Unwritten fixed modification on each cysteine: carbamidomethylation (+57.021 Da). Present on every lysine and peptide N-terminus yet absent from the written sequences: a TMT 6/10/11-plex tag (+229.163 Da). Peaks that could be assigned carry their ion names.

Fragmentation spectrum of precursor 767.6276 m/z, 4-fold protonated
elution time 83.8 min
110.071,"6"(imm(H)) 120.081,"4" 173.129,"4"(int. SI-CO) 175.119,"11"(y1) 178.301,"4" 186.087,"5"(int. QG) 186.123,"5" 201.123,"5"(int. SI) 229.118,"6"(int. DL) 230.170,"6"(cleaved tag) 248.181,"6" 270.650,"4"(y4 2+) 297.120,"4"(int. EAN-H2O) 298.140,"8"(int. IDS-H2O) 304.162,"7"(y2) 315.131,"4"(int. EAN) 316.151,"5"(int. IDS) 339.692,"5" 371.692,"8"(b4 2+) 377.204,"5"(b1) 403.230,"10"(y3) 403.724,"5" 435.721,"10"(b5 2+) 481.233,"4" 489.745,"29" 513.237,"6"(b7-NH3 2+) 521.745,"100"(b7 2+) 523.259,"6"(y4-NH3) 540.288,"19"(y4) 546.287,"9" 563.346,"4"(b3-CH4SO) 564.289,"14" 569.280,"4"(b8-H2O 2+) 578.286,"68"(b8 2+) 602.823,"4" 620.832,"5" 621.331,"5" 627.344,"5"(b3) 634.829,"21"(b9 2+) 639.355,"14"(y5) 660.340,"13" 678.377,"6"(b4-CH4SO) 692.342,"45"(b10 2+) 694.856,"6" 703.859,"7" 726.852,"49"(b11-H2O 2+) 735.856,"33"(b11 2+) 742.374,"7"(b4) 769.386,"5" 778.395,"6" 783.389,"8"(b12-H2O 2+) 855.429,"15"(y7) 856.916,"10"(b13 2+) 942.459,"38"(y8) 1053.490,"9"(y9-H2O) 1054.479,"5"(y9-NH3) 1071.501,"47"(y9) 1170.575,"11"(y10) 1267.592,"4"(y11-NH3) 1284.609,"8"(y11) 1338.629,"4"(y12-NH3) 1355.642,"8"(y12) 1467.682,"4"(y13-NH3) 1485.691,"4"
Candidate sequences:
1) M(ox)IHDQGDLIDSIEANVESSEVHVER (almost certain)
Cleavages seen: 20 of 24
Peptide ends: one end was not made by the enzyme

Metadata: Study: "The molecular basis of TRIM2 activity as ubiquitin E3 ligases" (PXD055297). Species listed for the study: Homo sapiens and Mus musculus. The study identifies ubiquitination substrates of the E3 ligase TRIM2 with ubiquitin-specific proximity labelling and TMT proteomics in transfected HEK293-T cells, maps TMEM106B ubiquitination sites and interactors, and profiles the full proteome of wild type versus TRIM2/TRIM3 double knockout mouse stem cell-derived neurons. Recorded for this sample: method: TMT isobaric labelling, high pH reversed-phase fractionation, nanoLC-MS/MS DDA; fraction: fraction 7. The peptides come from proteins digested with trypsin. The data were collected using HCD fragmentation.